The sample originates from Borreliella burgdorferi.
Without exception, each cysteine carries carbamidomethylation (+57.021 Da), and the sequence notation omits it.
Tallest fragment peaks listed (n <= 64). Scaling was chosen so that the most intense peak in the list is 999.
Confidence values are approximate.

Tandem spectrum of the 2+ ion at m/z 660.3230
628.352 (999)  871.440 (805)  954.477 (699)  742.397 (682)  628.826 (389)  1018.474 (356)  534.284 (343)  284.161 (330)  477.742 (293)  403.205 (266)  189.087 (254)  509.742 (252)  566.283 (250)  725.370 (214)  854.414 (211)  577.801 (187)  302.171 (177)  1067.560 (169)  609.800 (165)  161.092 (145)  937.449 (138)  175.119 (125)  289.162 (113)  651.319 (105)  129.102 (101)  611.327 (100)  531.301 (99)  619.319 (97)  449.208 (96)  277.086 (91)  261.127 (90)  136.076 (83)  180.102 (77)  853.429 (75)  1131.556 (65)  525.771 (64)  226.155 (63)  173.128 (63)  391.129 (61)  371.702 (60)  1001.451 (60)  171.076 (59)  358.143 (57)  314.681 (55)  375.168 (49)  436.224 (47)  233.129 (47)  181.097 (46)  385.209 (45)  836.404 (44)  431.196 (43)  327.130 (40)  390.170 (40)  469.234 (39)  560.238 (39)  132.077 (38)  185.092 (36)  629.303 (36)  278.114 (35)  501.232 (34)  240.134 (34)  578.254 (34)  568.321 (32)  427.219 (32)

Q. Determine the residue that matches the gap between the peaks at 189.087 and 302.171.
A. It works out to 113.084, which fits leucine or isoleucine (L/I) (residue mass 113.084).

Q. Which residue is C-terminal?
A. Arginine, symbol R.

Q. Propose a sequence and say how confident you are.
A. TSLM(ox)ENPKNNR (prob. 0.99)

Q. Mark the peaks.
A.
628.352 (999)[y5+]  871.440 (805)[y7+]  954.477 (699)[y8-CH4SO+]  742.397 (682)[y6+]  628.826 (389)[n/a]  1018.474 (356)[y8+]  534.284 (343)[y9-CH4SO++]  284.161 (330)[b3-H2O+]  477.742 (293)[y8-CH4SO++]  403.205 (266)[y3+]  189.087 (254)[b2+]  509.742 (252)[y8++]  566.283 (250)[y9++]  725.370 (214)[y6-NH3+]  854.414 (211)[y7-NH3+]  577.801 (187)[y10-CH4SO++]  302.171 (177)[b3+]  1067.560 (169)[y9-CH4SO+]  609.800 (165)[y10++]  161.092 (145)[a2+]  937.449 (138)[n/a]  175.119 (125)[y1+]  289.162 (113)[y2+]  651.319 (105)[parent-H2O++]  129.102 (101)[n/a]  611.327 (100)[y5-NH3+]  531.301 (99)[y4+]  619.319 (97)[n/a]  449.208 (96)[b4+]  277.086 (91)[internal M(ox)E]  261.127 (90)[internal LM(ox)]  136.076 (83)[n/a]  180.102 (77)[n/a]  853.429 (75)[y7-H2O+]  1131.556 (65)[y9+]  525.771 (64)[n/a]  226.155 (63)[internal PK]  173.128 (63)[n/a]  391.129 (61)[internal M(ox)EN]  371.702 (60)[y6++]  1001.451 (60)[y8-NH3+]  171.076 (59)[b2-H2O+]  358.143 (57)[n/a]  314.681 (55)[y5++]  375.168 (49)[n/a]  436.224 (47)[y7++]  233.129 (47)[internal LM(ox)-CO]  181.097 (46)[n/a]  385.209 (45)[b4-CH4SO+]  836.404 (44)[n/a]  431.196 (43)[b4-H2O+]  327.130 (40)[n/a]  390.170 (40)[internal LM(ox)E]  469.234 (39)[internal ENPK]  560.238 (39)[b5-H2O+]  132.077 (38)[n/a]  185.092 (36)[n/a]  629.303 (36)[n/a]  278.114 (35)[n/a]  501.232 (34)[y8-NH3++]  240.134 (34)[n/a]  578.254 (34)[b5+]  568.321 (32)[n/a]  427.219 (32)[y7-H2O++]

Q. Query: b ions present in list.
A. b2, b3, b4 and b5.

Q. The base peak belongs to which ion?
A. m/z 628.352 is due to y5+, that is, the last 5 residues (PKNNR), charge 1+.

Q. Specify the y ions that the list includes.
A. y1, y2, y3, y4, y5, y6, y7, y8, y9 and y10.